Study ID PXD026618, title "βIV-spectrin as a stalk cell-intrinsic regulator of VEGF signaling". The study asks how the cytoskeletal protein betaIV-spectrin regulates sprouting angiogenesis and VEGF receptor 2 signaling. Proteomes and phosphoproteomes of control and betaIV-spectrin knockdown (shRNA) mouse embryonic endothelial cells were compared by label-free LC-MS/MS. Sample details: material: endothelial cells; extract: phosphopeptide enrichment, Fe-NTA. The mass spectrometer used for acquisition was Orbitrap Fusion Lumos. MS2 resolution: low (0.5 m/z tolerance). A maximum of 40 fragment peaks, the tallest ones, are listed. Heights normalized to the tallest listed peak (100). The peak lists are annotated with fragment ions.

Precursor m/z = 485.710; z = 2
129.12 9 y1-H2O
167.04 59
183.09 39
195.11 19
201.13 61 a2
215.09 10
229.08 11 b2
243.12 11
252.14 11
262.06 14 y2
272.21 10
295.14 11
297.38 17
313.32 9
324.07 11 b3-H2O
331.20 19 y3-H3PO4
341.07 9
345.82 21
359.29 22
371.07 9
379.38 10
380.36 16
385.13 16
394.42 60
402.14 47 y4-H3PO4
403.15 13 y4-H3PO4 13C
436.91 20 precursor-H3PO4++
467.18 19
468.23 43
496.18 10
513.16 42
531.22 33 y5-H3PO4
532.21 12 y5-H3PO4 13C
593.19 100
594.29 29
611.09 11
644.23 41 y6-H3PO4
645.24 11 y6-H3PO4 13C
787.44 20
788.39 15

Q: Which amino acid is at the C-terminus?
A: Lysine, i.e. K.

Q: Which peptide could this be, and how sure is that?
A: EVIEAS[+79.9663]DK
P(correct): 0.99

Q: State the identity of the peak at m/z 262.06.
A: The peak at m/z 262.06 is the ion y2, which here means the last 2 residues (DK), charge 1+.

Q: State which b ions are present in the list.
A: b2.

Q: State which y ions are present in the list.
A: y2.

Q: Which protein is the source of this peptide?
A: Serine/threonine-protein kinase PRP4 homolog (Prp4k, Q61136), residues 83 to 90.